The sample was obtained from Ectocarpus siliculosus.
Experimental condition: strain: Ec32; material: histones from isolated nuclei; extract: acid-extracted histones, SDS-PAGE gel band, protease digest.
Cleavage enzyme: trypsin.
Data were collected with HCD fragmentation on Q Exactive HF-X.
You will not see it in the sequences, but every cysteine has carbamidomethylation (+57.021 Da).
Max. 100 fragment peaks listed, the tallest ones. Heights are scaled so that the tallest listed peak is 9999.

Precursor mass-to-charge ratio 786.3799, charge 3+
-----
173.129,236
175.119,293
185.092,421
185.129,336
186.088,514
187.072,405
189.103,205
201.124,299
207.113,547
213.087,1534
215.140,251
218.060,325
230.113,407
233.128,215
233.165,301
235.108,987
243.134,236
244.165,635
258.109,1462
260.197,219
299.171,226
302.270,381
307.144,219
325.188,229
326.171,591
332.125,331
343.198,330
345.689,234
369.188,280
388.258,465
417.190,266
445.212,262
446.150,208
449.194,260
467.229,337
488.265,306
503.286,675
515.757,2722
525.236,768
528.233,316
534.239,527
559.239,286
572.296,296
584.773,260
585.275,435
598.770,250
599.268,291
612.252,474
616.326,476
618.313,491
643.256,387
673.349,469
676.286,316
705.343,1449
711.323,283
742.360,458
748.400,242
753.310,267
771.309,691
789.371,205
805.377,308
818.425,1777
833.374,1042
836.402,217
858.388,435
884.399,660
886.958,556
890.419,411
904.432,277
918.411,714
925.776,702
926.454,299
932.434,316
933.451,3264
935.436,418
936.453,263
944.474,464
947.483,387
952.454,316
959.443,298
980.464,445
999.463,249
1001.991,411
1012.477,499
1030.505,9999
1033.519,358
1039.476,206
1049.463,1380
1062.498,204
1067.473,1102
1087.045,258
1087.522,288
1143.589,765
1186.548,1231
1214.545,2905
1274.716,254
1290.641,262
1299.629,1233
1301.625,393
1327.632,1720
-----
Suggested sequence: MRVTQGCFSFLPDLSDDQIK
Probability correct: 99%
Other contenders: none
PTMs: only the fixed ones | Formula: C102H161N27O33S2 | Mass error: -0.5 ppm | Explained intensity: 68% | Protein's organism: Ectocarpus siliculosus | Observed mass: 2356.118 Da
Peak assignments:
173.129	internal VT-CO
185.092	internal PD-CO
186.088	internal QG
201.124	internal VT
207.113	internal FS-CO
213.087	internal PD
218.060	internal GC
230.113	internal TQ
235.108	internal FS
260.197	y2
326.171	internal LPD
388.258	y3
417.190	b7++
446.150	internal SDDQ
467.229	y8++
488.265	b4
503.286	y4
515.757	y9++
525.236	b9-H2O++
528.233	internal PDLSD
534.239	b9++
572.296	y10++
598.770	b10-H2O++
599.268	b10-NH3++
616.326	b5
618.313	y5
643.256	internal PDLSDD
673.349	b6
705.343	y6
805.377	a7
818.425	y7
833.374	b7
933.451	y8
935.436	y16++
1030.505	y9
1039.476	a9
1049.463	b18++
1067.473	b9
1143.589	y10
1186.548	a10
1214.545	b10
1290.641	y11
1299.629	a11
1327.632	b11